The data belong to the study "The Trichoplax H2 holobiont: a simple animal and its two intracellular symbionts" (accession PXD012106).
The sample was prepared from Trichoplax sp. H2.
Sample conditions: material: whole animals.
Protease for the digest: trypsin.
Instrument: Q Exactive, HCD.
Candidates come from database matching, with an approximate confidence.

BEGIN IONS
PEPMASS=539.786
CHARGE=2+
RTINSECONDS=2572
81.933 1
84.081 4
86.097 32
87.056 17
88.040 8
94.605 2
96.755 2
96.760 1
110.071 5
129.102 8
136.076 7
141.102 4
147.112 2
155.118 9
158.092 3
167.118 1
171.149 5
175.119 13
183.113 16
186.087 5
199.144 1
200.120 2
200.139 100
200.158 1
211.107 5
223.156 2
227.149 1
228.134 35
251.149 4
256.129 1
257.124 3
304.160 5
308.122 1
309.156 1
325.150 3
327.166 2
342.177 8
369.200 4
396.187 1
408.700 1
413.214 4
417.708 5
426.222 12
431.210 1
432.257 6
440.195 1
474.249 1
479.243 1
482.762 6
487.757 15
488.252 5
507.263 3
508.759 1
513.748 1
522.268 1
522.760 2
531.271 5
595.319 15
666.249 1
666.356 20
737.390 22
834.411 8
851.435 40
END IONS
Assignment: NLNAAYKER
Confidence in the match: 99%
Elemental formula: C46H75N15O15
Theoretical neutral mass: 1077.5567 Da
Share of listed intensity explained: 77%
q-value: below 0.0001
From protein: Metallo-beta-lactamase domain-containing protein (TRIADDRAFT_37642, B3RTI2)
Position in protein: 140-148
Precursor neutral mass: 1077.557 Da
Order not fixed by the main ion series: none
Interpreted peaks: 200.139 -> a2; 851.435 -> y7; 228.134 -> b2; 86.097 -> imm. L/I; 737.390 -> y6; 666.356 -> y5; 87.056 -> a1; 595.319 -> y4; 175.119 -> y1; 426.222 -> y7 2+; 342.177 -> b3; 834.411 -> y7-NH3; 136.076 -> imm. Y; 432.257 -> y3; 482.762 -> y8 2+; 186.087 -> internal-NA; 417.708 -> y7-NH3 2+; 531.271 -> precursor-NH3 2+; 211.107 -> b2-NH3; 304.160 -> y2; 84.081 -> imm. K-NH3; 413.214 -> b4; 369.200 -> y6 2+; 257.124 -> internal-NAA; 325.150 -> b3-NH3; 158.092 -> y1-NH3; 396.187 -> b4-NH3; 474.249 -> y8-NH3 2+